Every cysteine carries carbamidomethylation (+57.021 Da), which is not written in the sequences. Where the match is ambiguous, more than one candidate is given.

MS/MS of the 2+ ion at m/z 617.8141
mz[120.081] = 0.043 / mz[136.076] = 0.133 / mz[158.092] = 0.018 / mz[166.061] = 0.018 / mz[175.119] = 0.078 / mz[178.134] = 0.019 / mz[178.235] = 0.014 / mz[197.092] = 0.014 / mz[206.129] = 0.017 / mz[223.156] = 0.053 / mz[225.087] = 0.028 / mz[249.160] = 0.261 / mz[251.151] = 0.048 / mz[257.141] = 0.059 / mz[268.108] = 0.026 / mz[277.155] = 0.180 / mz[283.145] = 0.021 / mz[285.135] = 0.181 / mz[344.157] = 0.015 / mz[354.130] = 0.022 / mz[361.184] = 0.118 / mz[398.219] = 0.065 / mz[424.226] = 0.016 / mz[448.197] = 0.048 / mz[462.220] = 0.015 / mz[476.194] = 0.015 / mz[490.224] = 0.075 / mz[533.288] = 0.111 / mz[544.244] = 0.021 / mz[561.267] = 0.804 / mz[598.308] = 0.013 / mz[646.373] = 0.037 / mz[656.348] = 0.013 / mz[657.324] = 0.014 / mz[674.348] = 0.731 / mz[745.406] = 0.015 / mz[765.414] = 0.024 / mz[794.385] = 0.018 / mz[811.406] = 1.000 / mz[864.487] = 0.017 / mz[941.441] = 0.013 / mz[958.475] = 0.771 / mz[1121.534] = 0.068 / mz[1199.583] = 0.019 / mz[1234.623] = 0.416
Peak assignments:
* 175.119 = y1 +R
* 361.184 = y3 +GE
* 490.224 = y4 +E
* 561.267 = y5 +A
* 674.348 = y6 +I
* 811.406 = y7 +H
* 958.475 = y8 +F
* 1121.534 = y9 +Y
* 277.155 = b2 +LY
* 424.226 = b3 +F
* 745.406 = b6 +HIA
* 158.092 = y1-NH3
* 344.157 = y3-NH3
* 657.324 = y6-NH3
* 794.385 = y7-NH3
* 941.441 = y8-NH3
* 249.160 = a2
* 1234.623 = prec
* 223.156 = internal-HI-CO
* 251.151 = internal-HI
* 257.141 = internal-FH-CO
* 285.135 = internal-FH
* 398.219 = internal-FHI
* 448.197 = internal-YFH
* 120.081 = immonium F
* 136.076 = immonium Y
Assignment: LYFHIAEGER, 99%
Modified residues: none; Formula: C57H83N15O16; Calculated monoisotopic mass: 1233.6142 Da; Share of listed intensity explained: 92%; Bond coverage: 8 of 9; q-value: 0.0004; Neutral mass: 1233.614 Da

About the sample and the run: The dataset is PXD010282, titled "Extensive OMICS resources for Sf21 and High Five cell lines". Organisms in this study: Spodoptera frugiperda and Trichoplusia ni. Sample conditions: strain: High Five; material: cells; extract: tryptic peptides, high pH reversed-phase prefractionated; method: MaxQuant Andromeda peak list, HCD FTMS. Digestion protease: trypsin. Charge deconvolution was applied to those fragments whose charge was readable.